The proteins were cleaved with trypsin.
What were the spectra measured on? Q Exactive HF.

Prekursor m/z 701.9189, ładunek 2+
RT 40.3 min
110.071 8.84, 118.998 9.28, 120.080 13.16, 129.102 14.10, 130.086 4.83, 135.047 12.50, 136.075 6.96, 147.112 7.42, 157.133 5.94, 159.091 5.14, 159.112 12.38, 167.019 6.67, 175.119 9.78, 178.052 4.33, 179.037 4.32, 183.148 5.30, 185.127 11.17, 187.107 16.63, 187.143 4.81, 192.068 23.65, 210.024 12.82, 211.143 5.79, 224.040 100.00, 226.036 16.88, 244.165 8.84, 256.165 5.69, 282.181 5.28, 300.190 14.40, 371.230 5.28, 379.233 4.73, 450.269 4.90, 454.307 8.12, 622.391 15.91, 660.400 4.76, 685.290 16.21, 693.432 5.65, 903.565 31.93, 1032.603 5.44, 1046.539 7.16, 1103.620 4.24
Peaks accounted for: y1-H2O (129.102) | y1-NH3 (130.086) | y1 (147.112) | a2 (159.112) | b2 (187.107) | y2 (244.165) | b3-H2O (282.181) | b3 (300.190) | b4 (371.230) | internal-PLAP (379.233) | internal-PLAPA (450.269) | y4 (454.307) | y6 (622.391) | y7 (693.432) | y9 (903.565) | y10 (1032.603)
Top candidate: SVLAEPLAPAPLPK (almost certain)
Modifications: none
Elemental formula: C66H111N15O18
Precursor error: +0.1 ppm
Explained intensity: 35%
Bonds covered: 9 of 13